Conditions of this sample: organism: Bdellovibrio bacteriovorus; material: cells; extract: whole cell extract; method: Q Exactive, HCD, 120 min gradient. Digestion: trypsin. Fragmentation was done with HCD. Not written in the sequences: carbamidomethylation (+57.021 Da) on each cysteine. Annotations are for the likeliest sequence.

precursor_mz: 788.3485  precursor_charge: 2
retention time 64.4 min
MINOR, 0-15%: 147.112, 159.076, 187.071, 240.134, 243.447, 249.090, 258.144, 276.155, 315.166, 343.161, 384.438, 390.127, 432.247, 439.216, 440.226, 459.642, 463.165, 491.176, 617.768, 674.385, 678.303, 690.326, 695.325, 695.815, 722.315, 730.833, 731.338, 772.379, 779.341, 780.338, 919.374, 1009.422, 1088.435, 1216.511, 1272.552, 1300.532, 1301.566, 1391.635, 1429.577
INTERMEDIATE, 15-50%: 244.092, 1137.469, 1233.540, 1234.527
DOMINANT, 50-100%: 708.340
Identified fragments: 147.112 = y1; 276.155 = y2; 439.216 = y3; 919.374 = y7; 1233.540 = y11; 695.325 = y13^2+; 730.833 = y14^2+; 187.071 = b2; 244.092 = b3; 343.161 = b4; 1009.422 = b11; 1137.469 = b12; 1300.532 = b13; 1429.577 = b14; 258.144 = y2-H2O; 1216.511 = y11-NH3; 722.315 = y14-NH3^2+; 159.076 = a2; 315.166 = a4; 779.341 = prec-H2O^2+; 731.338 = y14^2+ isotope
Peptide matches:
1) DAGVGSGISNEQYEK with a sodium ion in place of a proton (+21.982 Da) (unlocalised) 90%
Precursor neutral mass: 1574.682 Da